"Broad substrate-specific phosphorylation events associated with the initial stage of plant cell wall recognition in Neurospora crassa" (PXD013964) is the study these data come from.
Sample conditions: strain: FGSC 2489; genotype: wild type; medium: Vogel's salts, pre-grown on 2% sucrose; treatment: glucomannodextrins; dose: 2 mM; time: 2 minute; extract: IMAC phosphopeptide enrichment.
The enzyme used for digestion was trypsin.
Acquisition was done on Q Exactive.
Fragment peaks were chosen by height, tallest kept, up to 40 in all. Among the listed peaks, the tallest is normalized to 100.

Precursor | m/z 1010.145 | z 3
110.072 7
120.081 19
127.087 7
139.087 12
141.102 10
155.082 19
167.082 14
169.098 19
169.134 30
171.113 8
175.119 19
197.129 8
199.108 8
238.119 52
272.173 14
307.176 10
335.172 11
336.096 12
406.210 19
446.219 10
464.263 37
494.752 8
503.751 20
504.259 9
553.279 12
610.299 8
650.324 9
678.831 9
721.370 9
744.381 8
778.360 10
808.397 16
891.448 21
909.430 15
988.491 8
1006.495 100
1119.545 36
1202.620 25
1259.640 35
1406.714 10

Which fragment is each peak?
mz,ion
175.119,y(1)
464.263,y(4)
650.324,y(6)
721.370,y(7)
808.397,y(8)
909.430,y(9)
1006.495,y(10)
503.751,y(10)^2+
553.279,y(11)^2+
1202.620,y(12)
1259.640,y(13)
1406.714,y(14)
744.381,b(8)
891.448,b(9)
446.219,b(9)^2+
988.491,b(10)
494.752,b(10)^2+
1119.545,b(11)
678.831,b(14)-98^2+
127.087,int(PG-28)
141.102,int(PA-28)
155.082,int(PG)
169.098,int(PA)
169.134,int(PV-28)
171.113,int(PT-28)
197.129,int(PV)
199.108,int(PT)
336.096,int(PAS[Phospho])
110.072,H immonium
120.081,F immonium

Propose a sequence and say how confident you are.
  IPGPGHGQFPMPAS[Phospho]PAFGPVPTSAADFAAR [near certain]

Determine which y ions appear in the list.
y1, y4, y6, y7, y8, y9, y10, y11, y12, y13 and y14.

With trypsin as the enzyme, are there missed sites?
Zero.

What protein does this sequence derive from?
Sec23/Sec24 family protein (NCU06868, Q7S0J9), residues 183 to 212.

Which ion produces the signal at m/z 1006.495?
The m/z 1006.495 peak is y(10), meaning the last 10 residues (PTSAADFAAR), charge 1+.